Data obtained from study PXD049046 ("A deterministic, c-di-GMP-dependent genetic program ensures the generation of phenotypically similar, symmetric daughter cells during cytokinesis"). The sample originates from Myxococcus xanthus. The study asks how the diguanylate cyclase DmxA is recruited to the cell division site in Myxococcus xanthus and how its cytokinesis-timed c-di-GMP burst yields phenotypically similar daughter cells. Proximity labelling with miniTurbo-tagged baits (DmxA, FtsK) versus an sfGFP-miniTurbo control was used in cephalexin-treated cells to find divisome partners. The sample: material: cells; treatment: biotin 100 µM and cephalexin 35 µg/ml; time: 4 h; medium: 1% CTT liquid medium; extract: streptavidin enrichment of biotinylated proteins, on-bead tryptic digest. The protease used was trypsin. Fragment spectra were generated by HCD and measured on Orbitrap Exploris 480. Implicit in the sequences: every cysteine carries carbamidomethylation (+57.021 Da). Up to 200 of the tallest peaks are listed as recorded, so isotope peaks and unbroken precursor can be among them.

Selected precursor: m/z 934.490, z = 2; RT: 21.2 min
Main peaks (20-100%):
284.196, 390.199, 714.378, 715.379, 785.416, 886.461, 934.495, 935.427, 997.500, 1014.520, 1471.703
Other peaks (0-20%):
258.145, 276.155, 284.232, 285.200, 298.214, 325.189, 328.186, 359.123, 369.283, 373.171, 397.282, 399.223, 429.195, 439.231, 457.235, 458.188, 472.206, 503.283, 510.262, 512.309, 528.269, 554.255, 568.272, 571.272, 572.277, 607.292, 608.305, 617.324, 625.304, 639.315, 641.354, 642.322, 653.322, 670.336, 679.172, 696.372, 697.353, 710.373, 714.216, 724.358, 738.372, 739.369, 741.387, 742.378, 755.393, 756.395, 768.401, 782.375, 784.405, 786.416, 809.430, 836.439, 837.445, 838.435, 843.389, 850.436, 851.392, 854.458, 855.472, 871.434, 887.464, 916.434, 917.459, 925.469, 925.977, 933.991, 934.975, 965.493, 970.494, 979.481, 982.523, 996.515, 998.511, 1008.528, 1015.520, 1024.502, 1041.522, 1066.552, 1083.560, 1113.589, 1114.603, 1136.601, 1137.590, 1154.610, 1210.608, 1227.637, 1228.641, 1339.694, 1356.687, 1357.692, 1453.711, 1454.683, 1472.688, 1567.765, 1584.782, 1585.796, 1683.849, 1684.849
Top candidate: AIVLDENVQTAPNINEK, 0.99
Elemental formula: C80H134N22O29
Cleavages seen: 14 of 16
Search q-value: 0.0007
From protein: Protein translocase subunit SecD (secD, A0AAE6KTT3)
Species: Myxococcus xanthus
Cleavage: one end was not made by the enzyme
Annotation: 714.378: y6; 934.495: precursor^2; 284.196: b3; 1014.520: y9; 886.461: y8; 785.416: y7; 1471.703: y13; 390.199: y3; 715.379: y6 M+1; 997.500: y9-NH3; 854.458: b8; 1113.589: y10; 1227.637: y11; 1584.782: y14; 1356.687: y12; 1015.520: y9 M+1; 786.416: y7 M+1; 755.393: b7; 697.353: y6-NH3; 887.464: y8 M+1; 328.186: internal VLD; 996.515: y9-H2O; 1585.796: y14 M+1; 512.309: b5; 1228.641: y11 M+1; 738.372: b7-NH3; 397.282: b4; 1357.692: y12 M+1; 998.511: y9-NH3 M+1; 670.336: y12-NH3^2; 1454.683: y13-NH3; 837.445: b8-NH3; 458.188: internal DENV; 503.283: y4; 641.354: b6; 568.272: internal PNINE; 285.200: b3 M+1; 1683.849: y15; 696.372: y6-H2O; 258.145: y2-H2O; 617.324: y5; 276.155: y2; 982.523: b9; 325.189: internal PNI; 1136.601: b11-H2O; 1137.590: b11-NH3; 756.395: b7 M+1; 1684.849: y15 M+1; 1154.610: b11; 472.206: internal LDEN; 1083.560: b10; 1567.765: y14-NH3; 373.171: y3-NH3; 1210.608: y11-NH3; 369.283: a4; 965.493: b9-NH3; 739.369: b7-NH3 M+1; 439.231: internal PNIN; 1066.552: b10-NH3